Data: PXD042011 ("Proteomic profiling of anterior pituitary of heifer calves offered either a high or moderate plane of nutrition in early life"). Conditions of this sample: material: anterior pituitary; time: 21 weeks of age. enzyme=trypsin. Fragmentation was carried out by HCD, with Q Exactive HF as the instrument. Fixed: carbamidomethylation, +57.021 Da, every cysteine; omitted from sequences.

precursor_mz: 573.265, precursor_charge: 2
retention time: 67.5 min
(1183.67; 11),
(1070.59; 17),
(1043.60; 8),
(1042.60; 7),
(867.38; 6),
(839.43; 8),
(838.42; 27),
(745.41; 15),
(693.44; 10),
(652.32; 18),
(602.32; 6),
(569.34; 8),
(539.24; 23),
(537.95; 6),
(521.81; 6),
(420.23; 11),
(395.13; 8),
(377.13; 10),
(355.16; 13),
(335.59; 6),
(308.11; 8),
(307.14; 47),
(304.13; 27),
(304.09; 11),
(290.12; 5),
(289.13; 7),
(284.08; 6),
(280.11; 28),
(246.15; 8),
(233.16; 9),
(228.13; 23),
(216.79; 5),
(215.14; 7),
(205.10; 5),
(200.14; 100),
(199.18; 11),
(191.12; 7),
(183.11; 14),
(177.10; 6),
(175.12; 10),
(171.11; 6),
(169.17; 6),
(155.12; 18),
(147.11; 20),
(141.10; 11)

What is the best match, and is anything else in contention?
#1 CFSVLGFCR (confidence 0.99)

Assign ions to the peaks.
175.12 → y1
280.11 → a2
308.11 → b2
377.13 → b3-H2O
395.13 → b3
539.24 → y4
652.32 → y5
838.42 → y7

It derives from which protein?
X-ray repair cross-complementing protein 5 (XRCC5, A0AAA9T9H6), residues 339 to 347.

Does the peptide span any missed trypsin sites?
Zero.

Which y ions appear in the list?
y1, y4, y5 and y7.